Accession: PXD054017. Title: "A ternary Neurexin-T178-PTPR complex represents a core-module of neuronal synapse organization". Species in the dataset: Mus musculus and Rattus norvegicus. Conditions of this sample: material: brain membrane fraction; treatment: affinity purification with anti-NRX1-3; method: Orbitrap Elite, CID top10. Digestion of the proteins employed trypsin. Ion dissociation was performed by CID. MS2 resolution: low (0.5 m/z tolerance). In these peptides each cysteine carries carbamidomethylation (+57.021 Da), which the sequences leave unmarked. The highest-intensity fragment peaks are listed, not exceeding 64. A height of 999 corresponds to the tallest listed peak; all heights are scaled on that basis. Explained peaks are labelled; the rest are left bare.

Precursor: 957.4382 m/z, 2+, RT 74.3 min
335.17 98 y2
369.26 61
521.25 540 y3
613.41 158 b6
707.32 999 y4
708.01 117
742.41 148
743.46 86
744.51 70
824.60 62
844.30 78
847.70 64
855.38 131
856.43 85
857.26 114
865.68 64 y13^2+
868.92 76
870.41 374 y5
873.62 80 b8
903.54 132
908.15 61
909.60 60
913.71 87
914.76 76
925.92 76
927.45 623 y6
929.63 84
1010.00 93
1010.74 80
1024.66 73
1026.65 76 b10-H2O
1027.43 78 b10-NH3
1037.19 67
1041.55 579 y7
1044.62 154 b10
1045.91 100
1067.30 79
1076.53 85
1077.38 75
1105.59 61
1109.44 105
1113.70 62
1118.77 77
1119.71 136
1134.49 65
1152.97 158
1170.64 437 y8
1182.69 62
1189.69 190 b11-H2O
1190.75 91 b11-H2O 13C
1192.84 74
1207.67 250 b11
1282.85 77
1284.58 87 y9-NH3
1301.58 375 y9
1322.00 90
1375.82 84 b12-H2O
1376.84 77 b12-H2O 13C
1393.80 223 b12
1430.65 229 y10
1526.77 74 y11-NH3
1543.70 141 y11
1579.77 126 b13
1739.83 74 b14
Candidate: AISVLEMENGYWWCR [very strong]
Chemical formula: C86H124N22O24S2
Calculated monoisotopic mass: 1912.8600 Da
Share of listed intensity explained: 66%
Bond coverage: 12 of 14
Observed mass: 1912.862 Da
Order taken from the database: A1-I2, S3-V4